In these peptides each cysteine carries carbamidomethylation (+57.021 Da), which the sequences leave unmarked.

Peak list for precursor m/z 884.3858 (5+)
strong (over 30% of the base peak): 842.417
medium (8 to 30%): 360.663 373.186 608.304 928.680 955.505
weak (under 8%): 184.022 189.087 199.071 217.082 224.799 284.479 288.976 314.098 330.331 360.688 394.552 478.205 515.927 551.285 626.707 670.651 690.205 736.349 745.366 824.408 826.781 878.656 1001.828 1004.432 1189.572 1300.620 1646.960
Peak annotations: y5 at 551.285; y6 at 608.304; y7 at 745.366; y7^2 at 373.186; y8 at 842.417; y9 at 955.505; y12 at 1300.620; y21^2 at 1189.572; b2 at 217.082; y8-H2O at 824.408; b2-H2O at 199.071; b3-H2O at 314.098; b6-H2O at 690.205; a2 at 189.087; int PHGGE at 478.205
Leading candidate: ESDDNM(+15.99)SLNSDRDESISESYDKLEDINTDELPHGGEAFK
Reliability: low, 60%
Lower-ranked matches: none close

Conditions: Sample organism: Saccharomyces cerevisiae. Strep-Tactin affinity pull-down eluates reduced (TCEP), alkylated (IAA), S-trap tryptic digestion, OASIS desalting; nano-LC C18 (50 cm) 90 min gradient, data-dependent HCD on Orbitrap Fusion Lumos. Sample details: material: affinity pull-down eluate. Protease used: trypsin. Note that the instrument was Orbitrap Fusion Lumos. The peak lists were processed by MaxQuant, which moves fragments of known charge to their 1+ m/z.